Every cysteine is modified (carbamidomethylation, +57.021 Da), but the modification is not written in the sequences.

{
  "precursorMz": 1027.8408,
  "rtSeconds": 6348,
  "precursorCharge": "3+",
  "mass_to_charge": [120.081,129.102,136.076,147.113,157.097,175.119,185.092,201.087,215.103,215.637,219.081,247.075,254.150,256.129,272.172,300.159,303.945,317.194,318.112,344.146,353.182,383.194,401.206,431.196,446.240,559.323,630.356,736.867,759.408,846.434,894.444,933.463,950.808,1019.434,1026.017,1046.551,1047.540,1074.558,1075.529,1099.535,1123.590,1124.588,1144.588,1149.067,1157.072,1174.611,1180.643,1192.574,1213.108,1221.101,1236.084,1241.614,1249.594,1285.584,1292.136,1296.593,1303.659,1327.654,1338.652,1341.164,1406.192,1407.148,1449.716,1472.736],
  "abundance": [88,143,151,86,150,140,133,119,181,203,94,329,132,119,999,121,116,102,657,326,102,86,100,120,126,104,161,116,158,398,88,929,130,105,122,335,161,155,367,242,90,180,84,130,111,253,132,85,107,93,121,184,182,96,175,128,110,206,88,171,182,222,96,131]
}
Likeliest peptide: DTLALKPMNCPAHCLM[+15.9949]FAHRPRSWR (prob. 0.30) / other (prob. 0.70)
Marked peaks: 175.12 = y1, 1341.16 = y21 2+, 401.21 = b4, 1241.61 = b11, 1449.72 = b13, 383.19 = b4-H2O, 120.08 = F immonium

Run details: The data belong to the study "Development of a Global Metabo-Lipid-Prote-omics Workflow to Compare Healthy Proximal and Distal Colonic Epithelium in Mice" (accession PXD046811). Material from Mus musculus was analysed. Digestion was done with trypsin. The peptide ions were fragmented by HCD; the mass spectrometer was Q Exactive HF-X.